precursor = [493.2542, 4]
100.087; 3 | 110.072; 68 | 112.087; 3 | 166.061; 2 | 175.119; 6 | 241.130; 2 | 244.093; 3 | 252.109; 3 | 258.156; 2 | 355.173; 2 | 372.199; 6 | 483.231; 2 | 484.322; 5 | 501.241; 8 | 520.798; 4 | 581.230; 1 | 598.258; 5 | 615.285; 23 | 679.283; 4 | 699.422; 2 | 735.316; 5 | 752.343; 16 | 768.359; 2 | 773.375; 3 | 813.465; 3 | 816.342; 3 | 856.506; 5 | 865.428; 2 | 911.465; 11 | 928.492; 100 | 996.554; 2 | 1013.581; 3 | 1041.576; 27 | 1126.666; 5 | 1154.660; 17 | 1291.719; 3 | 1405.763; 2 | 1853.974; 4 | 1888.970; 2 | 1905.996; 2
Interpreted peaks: immonium H 110.07, immonium R-NH3 112.09, y1 175.12, int(NE) 244.09, int(HN) 252.11, y2-CH4SO 258.16, y3-CH4SO 372.20, y4-CH4SO 501.24, y5-CH4SO 615.29, y5 679.28, b3 699.42, y6-CH4SO 752.34, b4 813.47, y6 816.34, y7-CH4SO 865.43, b5-NH3 911.47, b5 928.49, a6 1013.58, b6 1041.58, a7 1126.67, b7 1154.66, b8 1291.72, b9 1405.76
Best candidate: [+304.2071]-RTHNDIIHNENM[+15.9949]R
Probability correct: 99%
Other candidates: none
Mods: a TMTpro tag on the N-terminus and oxidation on M12
Error: +0.2 ppm
Intensity explained: 86%
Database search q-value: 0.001
Protein: Ezrin (EZR, P15311)
Position in protein: 547-559
Precursor neutral mass: 1968.988 Da

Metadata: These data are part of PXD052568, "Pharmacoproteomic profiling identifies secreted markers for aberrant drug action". In terms of species, the sample is from Homo sapiens. Experimental condition: strain: HepaRG. Digest: trypsin.